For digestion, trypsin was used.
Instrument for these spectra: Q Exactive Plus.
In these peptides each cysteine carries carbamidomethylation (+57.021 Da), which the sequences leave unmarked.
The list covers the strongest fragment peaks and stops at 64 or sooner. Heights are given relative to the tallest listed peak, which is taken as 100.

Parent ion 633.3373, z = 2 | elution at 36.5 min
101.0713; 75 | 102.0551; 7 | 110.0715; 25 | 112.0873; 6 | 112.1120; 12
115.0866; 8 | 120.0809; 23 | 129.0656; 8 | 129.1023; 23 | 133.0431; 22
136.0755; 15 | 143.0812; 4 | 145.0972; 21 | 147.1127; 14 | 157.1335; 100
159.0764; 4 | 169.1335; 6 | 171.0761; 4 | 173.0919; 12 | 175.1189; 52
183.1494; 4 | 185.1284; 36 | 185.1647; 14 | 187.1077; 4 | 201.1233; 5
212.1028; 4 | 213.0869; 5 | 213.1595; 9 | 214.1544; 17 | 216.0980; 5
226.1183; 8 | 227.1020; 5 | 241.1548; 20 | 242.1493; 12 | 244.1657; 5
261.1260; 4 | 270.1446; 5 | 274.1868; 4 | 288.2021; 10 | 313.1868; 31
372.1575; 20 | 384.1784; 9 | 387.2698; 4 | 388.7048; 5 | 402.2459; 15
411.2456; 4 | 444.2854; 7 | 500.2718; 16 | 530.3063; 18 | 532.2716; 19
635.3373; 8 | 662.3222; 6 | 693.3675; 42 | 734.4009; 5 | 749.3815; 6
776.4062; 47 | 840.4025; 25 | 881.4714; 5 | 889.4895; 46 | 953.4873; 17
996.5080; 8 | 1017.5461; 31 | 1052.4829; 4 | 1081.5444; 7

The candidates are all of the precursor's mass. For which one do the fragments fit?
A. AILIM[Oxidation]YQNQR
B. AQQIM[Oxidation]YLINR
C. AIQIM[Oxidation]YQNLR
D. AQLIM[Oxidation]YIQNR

Best fit: C

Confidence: almost certain, 99%
Fragment ions:
imm Q: 101.07
imm R-NH3: 112.09
imm Y: 136.08
a2: 157.13
y1: 175.12
b2: 185.13
y2: 288.20
b3: 313.19
y3: 402.25
y4: 530.31
y5: 693.37
y6-CH4SO: 776.41
y6: 840.40
y7-CH4SO: 889.49
y7: 953.49
y8-CH4SO: 1017.55
y8: 1081.54